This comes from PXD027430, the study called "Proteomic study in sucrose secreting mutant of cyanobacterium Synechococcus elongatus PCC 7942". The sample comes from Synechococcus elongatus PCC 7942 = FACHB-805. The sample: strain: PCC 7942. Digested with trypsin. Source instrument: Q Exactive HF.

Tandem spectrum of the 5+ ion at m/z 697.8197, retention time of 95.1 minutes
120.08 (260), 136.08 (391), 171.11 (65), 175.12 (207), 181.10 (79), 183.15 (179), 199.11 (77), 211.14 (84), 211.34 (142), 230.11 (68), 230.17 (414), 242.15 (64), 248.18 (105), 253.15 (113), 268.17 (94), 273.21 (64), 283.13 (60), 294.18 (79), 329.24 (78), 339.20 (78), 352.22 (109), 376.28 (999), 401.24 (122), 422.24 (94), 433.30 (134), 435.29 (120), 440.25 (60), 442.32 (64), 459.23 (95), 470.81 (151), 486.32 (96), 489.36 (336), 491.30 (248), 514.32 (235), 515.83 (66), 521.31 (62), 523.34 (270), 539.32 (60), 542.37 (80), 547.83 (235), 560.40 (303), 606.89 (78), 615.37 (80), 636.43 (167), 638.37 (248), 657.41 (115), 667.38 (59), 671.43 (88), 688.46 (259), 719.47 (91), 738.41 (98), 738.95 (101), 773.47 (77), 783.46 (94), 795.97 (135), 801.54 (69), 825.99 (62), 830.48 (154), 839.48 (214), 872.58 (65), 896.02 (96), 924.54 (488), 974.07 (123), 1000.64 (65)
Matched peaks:
376.28 → y1
489.36 → y2
560.40 → y3
688.46 → y4
801.54 → y5
872.58 → y6
1000.64 → y7
329.24 → b1
442.32 → b2
542.37 → b6^2
606.89 → b7^2
657.41 → b8^2
738.95 → b9^2
795.97 → b10^2
839.48 → b11^2
896.02 → b12^2
924.54 → b13^2
974.07 → b14^2
671.43 → y4-NH3
830.48 → b11-H2O^2
171.11 → internal-GL
183.15 → internal-PI-CO
211.14 → internal-PI
230.11 → internal-GAT
242.15 → internal-IQ
268.17 → internal-PIG
339.20 → internal-PIGA
440.25 → internal-PIGAT
539.32 → internal-PIGATV
136.08 → Imm-Y
230.17 → cleaved tag
ID: (tmt)-VLNGLK(tmt)ETYNSLGVPIGATVQAIQAIK(tmt)
Certainty: high, 99%
Other candidates: nothing close
Precursor mass error: -0.5 ppm
Share of listed intensity explained: 57%
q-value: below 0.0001
From protein: Allophycocyanin beta chain (apcB, P06113)
Species: Synechococcus sp.
Precursor neutral mass: 3484.062 Da
Stretches of unproven order: N3-K6, P15-V20